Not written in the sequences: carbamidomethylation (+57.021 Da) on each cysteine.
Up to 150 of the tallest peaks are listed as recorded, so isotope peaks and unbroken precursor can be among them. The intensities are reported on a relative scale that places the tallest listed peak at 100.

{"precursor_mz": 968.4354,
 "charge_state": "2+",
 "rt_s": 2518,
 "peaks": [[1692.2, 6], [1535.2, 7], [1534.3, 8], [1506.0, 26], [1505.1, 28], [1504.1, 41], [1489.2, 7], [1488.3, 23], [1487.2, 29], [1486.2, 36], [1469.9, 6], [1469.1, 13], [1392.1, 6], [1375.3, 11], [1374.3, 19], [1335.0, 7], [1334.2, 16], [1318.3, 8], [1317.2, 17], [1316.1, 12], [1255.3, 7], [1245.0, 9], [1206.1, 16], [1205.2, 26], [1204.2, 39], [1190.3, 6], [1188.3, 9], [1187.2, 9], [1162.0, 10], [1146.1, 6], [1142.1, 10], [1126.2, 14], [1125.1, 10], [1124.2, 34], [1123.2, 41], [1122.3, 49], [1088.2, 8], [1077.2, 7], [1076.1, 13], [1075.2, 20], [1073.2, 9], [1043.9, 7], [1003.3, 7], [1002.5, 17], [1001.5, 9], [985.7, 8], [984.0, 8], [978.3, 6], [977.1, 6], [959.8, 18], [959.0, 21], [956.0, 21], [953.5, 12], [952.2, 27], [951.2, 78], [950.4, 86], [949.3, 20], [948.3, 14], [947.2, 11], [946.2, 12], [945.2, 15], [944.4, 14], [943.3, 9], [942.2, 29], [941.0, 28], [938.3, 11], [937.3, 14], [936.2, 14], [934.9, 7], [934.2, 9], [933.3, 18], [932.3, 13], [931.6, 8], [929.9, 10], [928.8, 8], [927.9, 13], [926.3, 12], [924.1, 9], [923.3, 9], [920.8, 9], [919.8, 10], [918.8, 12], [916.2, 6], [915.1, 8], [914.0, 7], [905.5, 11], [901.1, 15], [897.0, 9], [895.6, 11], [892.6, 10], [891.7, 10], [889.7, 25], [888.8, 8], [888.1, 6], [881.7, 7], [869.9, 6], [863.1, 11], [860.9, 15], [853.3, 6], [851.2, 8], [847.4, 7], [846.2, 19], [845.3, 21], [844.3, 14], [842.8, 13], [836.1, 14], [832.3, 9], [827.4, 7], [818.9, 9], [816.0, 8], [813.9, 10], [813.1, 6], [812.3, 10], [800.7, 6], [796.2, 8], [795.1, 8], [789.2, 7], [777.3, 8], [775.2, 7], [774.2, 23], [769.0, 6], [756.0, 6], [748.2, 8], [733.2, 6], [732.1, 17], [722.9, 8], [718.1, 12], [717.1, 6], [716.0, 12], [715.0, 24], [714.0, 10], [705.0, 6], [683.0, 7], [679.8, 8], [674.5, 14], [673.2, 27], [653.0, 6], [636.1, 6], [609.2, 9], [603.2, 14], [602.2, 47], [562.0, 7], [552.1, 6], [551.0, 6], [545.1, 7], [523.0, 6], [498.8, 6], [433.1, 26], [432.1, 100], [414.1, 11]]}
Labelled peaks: 432.1 is y4 | 602.2 is y6 | 1204.2 is y12 | 673.2 is y7 | 433.1 is y4 M+1 | 1205.2 is y12 M+1 | 774.2 is y8 | 845.3 is y9 | 732.1 is b7 | 603.2 is y6 M+1 | 414.1 is y4-H2O or y9-H2O^2 | 1073.2 is b10-H2O | 832.3 is y16^2 | 827.4 is y9-H2O | 562.0 is b5 | 775.2 is y8 M+1 | 733.2 is b7 M+1
Candidate: GTNECGIEDDATAGLPSTK
Certainty: 99%
Competing matches: none
Elemental formula: C77H126N22O34S; Calculated monoisotopic mass: 1934.8528 Da; Error: +1.8 ppm; Bonds covered: 8 of 18; Neutral mass: 1934.856 Da; Order taken from the database: G1-N3, E4-C5, G6-I7, E8-D10, G14-L15, P16-K19

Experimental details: Untargeted LC-MS runs of samples labelled Opuntia (prickly pear cactus), in two groups coded E and EndoR that were acquired on different occasions. Digestion was done with trypsin. Ion dissociation was performed by CID. MS2 resolution: low (0.5 m/z tolerance).